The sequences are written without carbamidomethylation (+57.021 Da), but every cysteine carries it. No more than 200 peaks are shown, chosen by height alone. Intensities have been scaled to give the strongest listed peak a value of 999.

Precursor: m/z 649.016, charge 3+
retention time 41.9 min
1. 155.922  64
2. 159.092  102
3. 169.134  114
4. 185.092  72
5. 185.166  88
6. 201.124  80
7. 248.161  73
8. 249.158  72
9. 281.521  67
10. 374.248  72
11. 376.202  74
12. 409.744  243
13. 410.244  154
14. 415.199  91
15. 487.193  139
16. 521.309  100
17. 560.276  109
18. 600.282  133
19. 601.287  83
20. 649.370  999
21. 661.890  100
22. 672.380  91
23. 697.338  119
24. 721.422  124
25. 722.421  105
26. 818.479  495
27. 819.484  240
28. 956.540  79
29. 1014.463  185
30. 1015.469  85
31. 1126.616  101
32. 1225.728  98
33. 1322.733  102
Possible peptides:
- SFHDLPPYGIPSLFNIK	90%
Theoretical neutral mass: 1944.0145 Da
Share of listed intensity explained: 52%
Cleavages seen: 8 of 16
Order taken from the database: S1-D4, P7-G9, S12-L13, N15-K17
Annotated peaks: 374.248 y3+ +NIK | 521.309 y4+ +F | 721.422 y6+ +SL | 818.479 y7+ +P | 409.744 y7++ | 487.193 b4+ | 600.282 b5+ +L | 697.338 b6+ +P | 1014.463 b9+ +PYG | 185.092 internal PS | 201.124 internal SL | 415.199 internal PPYG | 410.244 y7++ M+1 | 601.287 b5+ M+1 | 722.421 y6+ M+1 | 819.484 y7+ M+1 | 1015.469 b9+ M+1

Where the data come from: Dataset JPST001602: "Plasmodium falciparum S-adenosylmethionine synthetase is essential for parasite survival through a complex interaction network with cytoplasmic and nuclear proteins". Experimental condition: organism: Plasmodium falciparum; strain: NF54; extract: streptavidin pull-down of biotinylated proteins; method: nanoLC-MS/MS Orbitrap Exploris 480 DDA positive mode. Enzyme used for proteolysis: trypsin. Fragmentation used: HCD.